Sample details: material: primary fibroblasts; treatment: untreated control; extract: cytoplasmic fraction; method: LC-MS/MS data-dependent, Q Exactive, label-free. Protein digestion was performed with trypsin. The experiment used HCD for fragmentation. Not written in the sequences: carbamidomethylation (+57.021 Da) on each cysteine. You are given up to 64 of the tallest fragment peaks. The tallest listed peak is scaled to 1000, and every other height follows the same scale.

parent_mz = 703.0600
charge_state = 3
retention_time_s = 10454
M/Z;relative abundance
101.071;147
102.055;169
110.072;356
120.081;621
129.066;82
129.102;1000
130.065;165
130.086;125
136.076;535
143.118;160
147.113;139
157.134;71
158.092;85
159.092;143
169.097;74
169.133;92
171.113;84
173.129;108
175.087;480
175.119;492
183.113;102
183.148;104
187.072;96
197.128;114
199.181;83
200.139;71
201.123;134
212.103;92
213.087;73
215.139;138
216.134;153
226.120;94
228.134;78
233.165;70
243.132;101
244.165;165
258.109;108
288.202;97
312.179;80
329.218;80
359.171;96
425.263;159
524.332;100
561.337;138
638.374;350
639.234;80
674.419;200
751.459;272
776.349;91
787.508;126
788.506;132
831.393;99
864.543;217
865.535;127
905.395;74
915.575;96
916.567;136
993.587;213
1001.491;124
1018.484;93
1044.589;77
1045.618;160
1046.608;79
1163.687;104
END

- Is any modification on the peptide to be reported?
  No, there is none to report.

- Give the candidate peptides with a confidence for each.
  SKIGSDQDLGIELLNVLHR
P(correct): 90%

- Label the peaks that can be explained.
  175.119  y1+
312.179  y2+
425.263  y3+
524.332  y4+
638.374  y5+
751.459  y6+
864.543  y7+
993.587  y8+
1163.687  y10+
216.134  b2+
329.218  b3+
831.393  b8+
1001.491  b10+
158.092  y1-NH3+
228.134  b5-H2O++
101.071  immonium Q
102.055  immonium E
110.072  immonium H

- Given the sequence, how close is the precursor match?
  The calculated value is m/z 703.0550, and the resulting error is +7.0 ppm.